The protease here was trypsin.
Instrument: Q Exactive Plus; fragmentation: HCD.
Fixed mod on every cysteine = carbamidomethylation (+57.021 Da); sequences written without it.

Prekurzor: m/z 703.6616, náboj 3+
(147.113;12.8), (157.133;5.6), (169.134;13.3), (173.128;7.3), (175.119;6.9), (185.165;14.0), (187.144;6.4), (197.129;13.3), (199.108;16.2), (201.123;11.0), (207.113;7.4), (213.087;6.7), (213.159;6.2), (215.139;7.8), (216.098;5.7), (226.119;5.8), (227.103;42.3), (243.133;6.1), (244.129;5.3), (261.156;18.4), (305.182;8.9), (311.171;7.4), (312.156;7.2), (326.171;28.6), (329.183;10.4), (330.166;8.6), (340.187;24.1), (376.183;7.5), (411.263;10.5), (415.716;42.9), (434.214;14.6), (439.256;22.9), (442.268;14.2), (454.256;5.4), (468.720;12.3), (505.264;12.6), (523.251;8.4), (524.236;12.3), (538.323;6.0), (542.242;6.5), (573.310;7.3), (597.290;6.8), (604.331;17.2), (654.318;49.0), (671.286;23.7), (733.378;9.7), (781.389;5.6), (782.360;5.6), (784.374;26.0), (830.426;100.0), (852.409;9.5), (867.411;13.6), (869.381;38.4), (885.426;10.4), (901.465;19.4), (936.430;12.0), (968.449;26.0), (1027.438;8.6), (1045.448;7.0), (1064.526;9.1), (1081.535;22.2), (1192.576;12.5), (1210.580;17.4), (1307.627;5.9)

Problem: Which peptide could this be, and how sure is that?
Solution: DPETVELTCYAPEVAEASK
ID confidence: very high, 99%

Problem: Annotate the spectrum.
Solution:
* 830.426 = y8
* 415.716 = y8^2+
* 326.171 = internal PEV
* 784.374 = b7
* 671.286 = b6
* 901.465 = y9
* 604.331 = y6
* 867.411 = b8-H2O
* 147.113 = y1
* 505.264 = y5
* 524.236 = b5-H2O
* 885.426 = b8
* 733.378 = y7
* 1064.526 = y10
* 305.182 = y3
* 1027.438 = b9-H2O
* 330.166 = internal ETV
* 312.156 = internal ETV-H2O
* 1045.448 = b9
* 597.290 = internal PEVAEA
* 213.087 = b2
* 542.242 = b5
* 244.129 = y5-H2O^2+

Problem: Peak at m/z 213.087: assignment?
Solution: m/z 213.087 is labelled b2, which refers to the first 2 residues (DP), charge 1+.

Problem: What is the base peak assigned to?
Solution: m/z 830.426 = y8; the last 8 residues (PEVAEASK), charge 1+.

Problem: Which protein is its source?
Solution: Glutamate synthase (GL50803_007195, A8BRQ2, Giardia intestinalis), residues 57 to 75.